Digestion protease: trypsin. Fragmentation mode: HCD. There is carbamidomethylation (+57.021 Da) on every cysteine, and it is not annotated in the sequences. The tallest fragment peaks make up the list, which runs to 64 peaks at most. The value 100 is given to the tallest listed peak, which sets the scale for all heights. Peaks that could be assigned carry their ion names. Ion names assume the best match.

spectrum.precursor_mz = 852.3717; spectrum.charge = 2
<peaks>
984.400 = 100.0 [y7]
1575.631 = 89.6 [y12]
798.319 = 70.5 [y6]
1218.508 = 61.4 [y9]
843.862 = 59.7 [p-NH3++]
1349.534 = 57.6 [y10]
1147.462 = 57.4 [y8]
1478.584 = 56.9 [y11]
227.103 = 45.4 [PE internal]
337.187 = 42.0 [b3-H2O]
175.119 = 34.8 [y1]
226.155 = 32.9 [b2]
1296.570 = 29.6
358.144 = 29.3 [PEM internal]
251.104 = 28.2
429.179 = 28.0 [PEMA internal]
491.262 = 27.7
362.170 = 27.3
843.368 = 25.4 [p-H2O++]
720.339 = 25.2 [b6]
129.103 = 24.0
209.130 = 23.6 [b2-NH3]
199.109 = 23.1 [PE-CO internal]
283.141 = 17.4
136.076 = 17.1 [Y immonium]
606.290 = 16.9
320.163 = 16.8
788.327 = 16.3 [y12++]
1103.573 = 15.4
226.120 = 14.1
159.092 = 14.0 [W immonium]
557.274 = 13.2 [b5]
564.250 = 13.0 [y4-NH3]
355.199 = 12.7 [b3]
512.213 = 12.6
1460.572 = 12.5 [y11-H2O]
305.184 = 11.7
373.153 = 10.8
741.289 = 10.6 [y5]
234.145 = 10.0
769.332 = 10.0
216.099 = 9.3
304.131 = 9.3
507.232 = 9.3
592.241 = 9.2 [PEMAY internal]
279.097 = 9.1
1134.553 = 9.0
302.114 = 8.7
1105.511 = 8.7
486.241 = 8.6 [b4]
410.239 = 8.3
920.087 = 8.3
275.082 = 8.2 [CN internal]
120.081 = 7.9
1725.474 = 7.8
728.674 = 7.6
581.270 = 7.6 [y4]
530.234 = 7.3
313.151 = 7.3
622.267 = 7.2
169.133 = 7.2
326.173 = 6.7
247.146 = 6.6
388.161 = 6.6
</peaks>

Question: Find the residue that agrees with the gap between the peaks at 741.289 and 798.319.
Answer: Subtraction gives 57.030, which matches the residue mass of glycine (G) (57.021).

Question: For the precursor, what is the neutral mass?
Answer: Subtract 1.00728 from the m/z and multiply the result by 2: 1702.729 Da.

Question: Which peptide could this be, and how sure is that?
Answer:
- KPEMAYWGCNYER: 99%

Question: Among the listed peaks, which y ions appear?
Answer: y1, y4, y5, y6, y7, y8, y9, y10, y11 and y12.

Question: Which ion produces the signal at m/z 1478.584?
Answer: The ion y11 accounts for m/z 1478.584: the last 11 residues (EMAYWGCNYER), charge 1+.

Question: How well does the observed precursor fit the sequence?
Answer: Theoretical m/z = 852.3689, thus error = +3.3 ppm.